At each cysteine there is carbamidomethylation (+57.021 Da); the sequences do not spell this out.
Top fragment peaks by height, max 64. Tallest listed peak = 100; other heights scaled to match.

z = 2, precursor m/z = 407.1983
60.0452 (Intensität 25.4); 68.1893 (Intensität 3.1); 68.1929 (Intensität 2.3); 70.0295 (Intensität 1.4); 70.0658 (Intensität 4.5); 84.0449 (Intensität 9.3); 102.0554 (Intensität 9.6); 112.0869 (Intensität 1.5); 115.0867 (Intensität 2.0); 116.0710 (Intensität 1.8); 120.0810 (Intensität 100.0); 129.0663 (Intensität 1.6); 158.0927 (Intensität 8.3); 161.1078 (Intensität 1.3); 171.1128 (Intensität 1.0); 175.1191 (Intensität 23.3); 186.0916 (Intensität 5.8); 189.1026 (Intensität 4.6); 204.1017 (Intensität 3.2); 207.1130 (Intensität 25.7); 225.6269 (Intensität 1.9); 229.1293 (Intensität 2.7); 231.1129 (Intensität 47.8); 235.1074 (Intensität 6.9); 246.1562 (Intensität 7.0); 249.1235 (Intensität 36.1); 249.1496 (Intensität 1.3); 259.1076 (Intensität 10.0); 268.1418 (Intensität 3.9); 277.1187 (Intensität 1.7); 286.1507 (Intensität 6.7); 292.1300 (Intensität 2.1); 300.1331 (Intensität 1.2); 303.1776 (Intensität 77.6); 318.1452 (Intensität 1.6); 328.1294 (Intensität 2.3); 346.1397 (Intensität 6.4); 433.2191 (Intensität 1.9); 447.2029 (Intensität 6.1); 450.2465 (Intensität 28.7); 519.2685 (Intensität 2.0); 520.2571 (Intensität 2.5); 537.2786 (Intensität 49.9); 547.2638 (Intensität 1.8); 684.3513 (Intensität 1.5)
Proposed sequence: EFSFGAR
Conf.: 0.99
Formula: C37H52N10O11
Calculated mass: 812.3817 Da
Error: +0.4 ppm
Share of listed intensity explained: 82%
Cleavages seen: 6 of 6
Organism: Leishmania tarentolae
Stretches of unproven order: none
Ion assignments: 60.05: imm(S), 84.04: imm(E-H2O), 102.06: a1, 112.09: imm(R-NH3), 120.08: imm(F), 129.07: GA internal, 158.09: y1-NH3, 175.12: y1, 207.11: FS-CO internal, 225.63: y4²⁺, 229.13: y2-NH3, 235.11: FS internal, 246.16: y2, 249.12: a2, 259.11: b2-H2O, 277.12: b2, 286.15: y3-NH3, 292.13: SFG internal, 303.18: y3, 346.14: b3-H2O, 433.22: y4-NH3, 450.25: y4, 519.27: y5-H2O, 520.26: y5-NH3, 537.28: y5, 684.35: y6

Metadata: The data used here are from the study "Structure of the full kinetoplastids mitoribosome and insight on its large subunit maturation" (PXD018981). Species listed for the study: Leishmania tarentolae and Trypanosoma cruzi cruzi. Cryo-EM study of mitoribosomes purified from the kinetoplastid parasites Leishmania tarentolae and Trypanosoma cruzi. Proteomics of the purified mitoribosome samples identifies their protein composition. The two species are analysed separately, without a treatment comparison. Protein digestion was performed with trypsin. Note that the instrument was Q Exactive.